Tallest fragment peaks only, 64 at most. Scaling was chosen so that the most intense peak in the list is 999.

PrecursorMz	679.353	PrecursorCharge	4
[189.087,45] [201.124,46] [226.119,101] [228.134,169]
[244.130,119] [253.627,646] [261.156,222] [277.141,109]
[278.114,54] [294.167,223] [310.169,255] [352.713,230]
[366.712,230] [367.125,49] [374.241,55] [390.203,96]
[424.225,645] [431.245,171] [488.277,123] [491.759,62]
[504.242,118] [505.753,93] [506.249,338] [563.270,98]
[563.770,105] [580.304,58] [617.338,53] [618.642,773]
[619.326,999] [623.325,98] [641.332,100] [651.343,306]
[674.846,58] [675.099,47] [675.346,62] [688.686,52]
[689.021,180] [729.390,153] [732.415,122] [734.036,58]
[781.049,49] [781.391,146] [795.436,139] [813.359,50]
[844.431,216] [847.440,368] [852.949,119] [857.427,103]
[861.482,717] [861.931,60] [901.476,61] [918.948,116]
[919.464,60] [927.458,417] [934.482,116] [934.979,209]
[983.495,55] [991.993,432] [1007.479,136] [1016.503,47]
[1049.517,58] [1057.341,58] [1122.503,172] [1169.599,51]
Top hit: HRPDLIDYDSLRKEDPLYNLNK
Confidence in the match: very strong, 99%
Calculated monoisotopic mass: 2713.3824 Da | Share of listed intensity explained: 80% | Protein: Alpha actinin (NEMVEDRAFT_v1g206855, A7S4X0) | Residues: 182-203 | Organism: Nematostella vectensis | Observed mass: 2713.383 Da | Residues the ladder does not order: H1-R2, P3-D4, S10-E14, P16-L17, N21-K22
Matched peaks: y2 at 261.156 | y3 at 374.241 | y4 at 488.277 | y5 at 651.343 | y7 at 861.482 | y7(2+) at 431.245 | y13(2+) at 795.436 | y14(2+) at 852.949 | y15(2+) at 934.482 | y15(3+) at 623.325 | y16(2+) at 991.993 | b2 at 294.167 | b4 at 506.249 | b4(2+) at 253.627 | b5 at 619.326 | b5(2+) at 310.169 | b6 at 732.415 | b6(2+) at 366.712 | b7 at 847.440 | b7(2+) at 424.225 | b8(2+) at 505.753 | b9(2+) at 563.270 | b14(3+) at 580.304 | b15(2+) at 927.458 | b15(3+) at 618.642 | b17(3+) at 688.686 | b19(3+) at 781.049 | y2-NH3 at 244.130 | y14-NH3(2+) at 844.431 | b2-NH3 at 277.141 | b15-NH3(2+) at 918.948 | p-H2O(4+) at 674.846 | p-NH3(4+) at 675.099 | SL internal at 201.124 | NL internal at 228.134 | YN internal at 278.114 | b9(2+) isotope at 563.770 | p-NH3(4+) isotope at 675.346 | y15(2+) isotope at 934.979

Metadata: Species: Nematostella vectensis. Eggs dejellied with cysteine; lysis in 8 M urea/ammonium bicarbonate, DTT/iodoacetamide, trypsin digestion, C18 StageTip desalting; nanoUHPLC 180-min gradient on 50 cm PepMap C18, Q Exactive Plus, data-dependent top-15 HCD. Protease: trypsin. Peptide fragmentation: HCD.